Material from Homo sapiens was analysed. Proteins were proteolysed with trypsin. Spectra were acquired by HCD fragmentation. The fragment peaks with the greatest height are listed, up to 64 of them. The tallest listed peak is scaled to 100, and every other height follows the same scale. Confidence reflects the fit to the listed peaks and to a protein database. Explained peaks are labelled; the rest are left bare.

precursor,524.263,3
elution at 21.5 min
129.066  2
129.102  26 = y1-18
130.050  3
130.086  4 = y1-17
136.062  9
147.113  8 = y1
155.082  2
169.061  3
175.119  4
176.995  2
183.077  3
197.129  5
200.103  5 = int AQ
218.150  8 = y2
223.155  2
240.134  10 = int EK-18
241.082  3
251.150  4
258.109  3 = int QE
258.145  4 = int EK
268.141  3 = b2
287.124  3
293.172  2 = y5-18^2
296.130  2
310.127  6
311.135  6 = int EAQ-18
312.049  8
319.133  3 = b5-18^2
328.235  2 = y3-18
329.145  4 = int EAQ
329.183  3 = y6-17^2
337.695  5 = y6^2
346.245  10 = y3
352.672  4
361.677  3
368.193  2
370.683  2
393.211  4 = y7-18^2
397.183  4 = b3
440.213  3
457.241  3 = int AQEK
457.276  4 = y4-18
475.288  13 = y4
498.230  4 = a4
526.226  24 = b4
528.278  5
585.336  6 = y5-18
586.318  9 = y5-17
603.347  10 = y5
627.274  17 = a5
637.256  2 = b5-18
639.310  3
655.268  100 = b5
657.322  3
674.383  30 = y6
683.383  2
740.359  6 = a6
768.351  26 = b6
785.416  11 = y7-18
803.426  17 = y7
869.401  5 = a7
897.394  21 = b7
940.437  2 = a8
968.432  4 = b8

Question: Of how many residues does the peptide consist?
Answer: It has 13 residues.

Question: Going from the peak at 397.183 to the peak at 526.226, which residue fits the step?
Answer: Subtraction gives 129.043, which matches the residue mass of glutamate (E) (129.043).

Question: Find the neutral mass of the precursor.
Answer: Multiplying (m/z − 1.00728) by 3 gives a neutral mass of 1569.767 Da.

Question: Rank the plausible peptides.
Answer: (-17.03)-QREEEIEAQEKAK
Match probability: 99%
Lower-ranked matches: none in contention

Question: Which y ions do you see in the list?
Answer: y1, y2, y3, y4, y5, y6 and y7.

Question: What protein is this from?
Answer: DnaJ homolog subfamily C member 8 (DNAJC8, O75937), residues 191 to 203.

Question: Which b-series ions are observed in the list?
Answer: b2, b3, b4, b5, b6, b7 and b8.